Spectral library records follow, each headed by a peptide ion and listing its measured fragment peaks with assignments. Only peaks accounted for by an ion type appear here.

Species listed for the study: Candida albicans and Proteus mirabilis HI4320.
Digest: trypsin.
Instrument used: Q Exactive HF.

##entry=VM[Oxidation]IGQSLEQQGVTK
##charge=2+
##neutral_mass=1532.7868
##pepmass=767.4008
   Product m/z norm. int. (%)            ion
--------------------------------------------
        129.10             21         y1-H2O
        130.09              8         y1-NH3
        147.11             13             y1
        183.11             11       b2-CH4SO
        186.09              8    internal GQ
        201.12              8    internal SL
        233.13             22 internal M[Oxidation]I-CO
        247.11            100             b2
        248.16             30             y2
        261.13              7 internal M[Oxidation]I
        360.20             16             b3
        386.21              6       y7-H2O++
        404.25             27             y4
        446.21              6 internal M[Oxidation]IGQ
        532.31              8             y5
        643.33             14         y6-NH3
        660.37             22             y6
        789.41             20             y7
        902.49             14             y8
        989.53             28             y9
       1157.59              6        y11-NH3
       1174.60             29            y11
       1287.68             14            y12
How sure: 99%